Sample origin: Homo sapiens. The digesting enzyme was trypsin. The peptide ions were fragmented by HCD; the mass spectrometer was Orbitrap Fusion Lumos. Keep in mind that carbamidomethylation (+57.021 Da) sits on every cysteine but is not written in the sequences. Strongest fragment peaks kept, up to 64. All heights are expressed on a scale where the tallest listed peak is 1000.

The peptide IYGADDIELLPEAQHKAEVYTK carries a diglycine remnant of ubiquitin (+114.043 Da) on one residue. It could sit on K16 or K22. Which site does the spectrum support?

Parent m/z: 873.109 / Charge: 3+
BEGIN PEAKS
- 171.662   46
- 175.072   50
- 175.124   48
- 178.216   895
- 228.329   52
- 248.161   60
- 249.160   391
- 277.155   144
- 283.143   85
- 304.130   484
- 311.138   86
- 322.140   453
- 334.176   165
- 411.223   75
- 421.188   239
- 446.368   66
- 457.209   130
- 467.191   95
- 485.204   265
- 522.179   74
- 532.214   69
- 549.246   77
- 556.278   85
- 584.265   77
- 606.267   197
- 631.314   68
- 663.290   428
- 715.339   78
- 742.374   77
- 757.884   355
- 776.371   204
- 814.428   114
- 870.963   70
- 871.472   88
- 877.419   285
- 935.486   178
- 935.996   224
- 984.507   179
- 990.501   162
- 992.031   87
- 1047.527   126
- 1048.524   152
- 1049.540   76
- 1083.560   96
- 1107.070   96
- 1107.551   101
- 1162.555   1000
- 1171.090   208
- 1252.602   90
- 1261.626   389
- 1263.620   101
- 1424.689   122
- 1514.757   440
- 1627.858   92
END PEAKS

The signal assigned to y2 at 248.161 and y3 at 411.223 is compatible with K16 and not with K22. With the modification at K16, the peptide reads IYGADDIELLPEAQHK[+114.0429]AEVYTK.

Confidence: 0.98
Matched peaks: 248.16 y2, 249.16 a2, 277.16 b2, 334.18 b3, 411.22 y3, 757.88 y12^2, 814.43 y13^2, 870.96 y14^2, 871.47 y14^2 13C, 935.49 y15^2, 992.03 y16^2, 1049.54 y17^2, 1107.07 y18^2, 1162.56 y20-NH3^2, 1171.09 y20^2, 1252.60 y21^2, 1514.76 y12, 1627.86 y13